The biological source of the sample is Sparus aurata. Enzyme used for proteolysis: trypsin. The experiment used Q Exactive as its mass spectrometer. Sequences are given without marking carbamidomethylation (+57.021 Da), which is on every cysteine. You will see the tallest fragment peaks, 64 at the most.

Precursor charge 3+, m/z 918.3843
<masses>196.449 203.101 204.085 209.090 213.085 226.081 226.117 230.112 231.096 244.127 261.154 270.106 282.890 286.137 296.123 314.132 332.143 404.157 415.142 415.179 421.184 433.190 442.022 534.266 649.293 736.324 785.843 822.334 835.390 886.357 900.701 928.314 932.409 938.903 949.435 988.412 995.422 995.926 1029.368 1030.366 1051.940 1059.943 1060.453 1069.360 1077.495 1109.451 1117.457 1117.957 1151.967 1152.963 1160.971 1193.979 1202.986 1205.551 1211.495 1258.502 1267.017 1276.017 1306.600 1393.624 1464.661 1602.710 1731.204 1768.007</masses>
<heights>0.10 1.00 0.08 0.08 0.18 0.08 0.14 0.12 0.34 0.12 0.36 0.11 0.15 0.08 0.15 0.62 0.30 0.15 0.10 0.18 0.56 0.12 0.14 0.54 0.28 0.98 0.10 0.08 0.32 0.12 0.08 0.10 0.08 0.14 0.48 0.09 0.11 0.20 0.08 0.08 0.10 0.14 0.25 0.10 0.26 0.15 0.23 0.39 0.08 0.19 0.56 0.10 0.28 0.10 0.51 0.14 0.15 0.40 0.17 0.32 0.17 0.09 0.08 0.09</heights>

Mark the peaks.
261.154 y2, 421.184 y3, 534.266 y4, 649.293 y5, 736.324 y6, 835.390 y7, 949.435 y8, 1077.495 y9, 1205.551 y10, 1306.600 y11, 1393.624 y12, 1464.661 y13, 995.422 y17 2+, 1059.943 y18 2+, 1117.457 y19 2+, 1160.971 y20 2+, 1211.495 y21 2+, 1276.017 y22 2+, 203.101 b2, 332.143 b3, 433.190 b4, 244.127 y2-NH3, 404.157 y3-NH3, 932.409 y8-NH3, 1151.967 y20-H2O 2+, 1202.986 y21-NH3 2+, 1267.017 y22-H2O 2+, 314.132 b3-H2O, 415.179 b4-H2O, 213.085 internal-TE-H2O, 230.112 internal-TQ, 231.096 internal-TE, 995.926 y17 2+ iso1, 1060.453 y18 2+ iso1, 1117.957 y19 2+ iso1

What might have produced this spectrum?
1) TTETSDENCNHASTQQNVSDLCNK - near certain, 99%

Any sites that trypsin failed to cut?
None.

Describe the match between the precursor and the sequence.
Theoretical m/z 918.3840; mass error +0.4 ppm.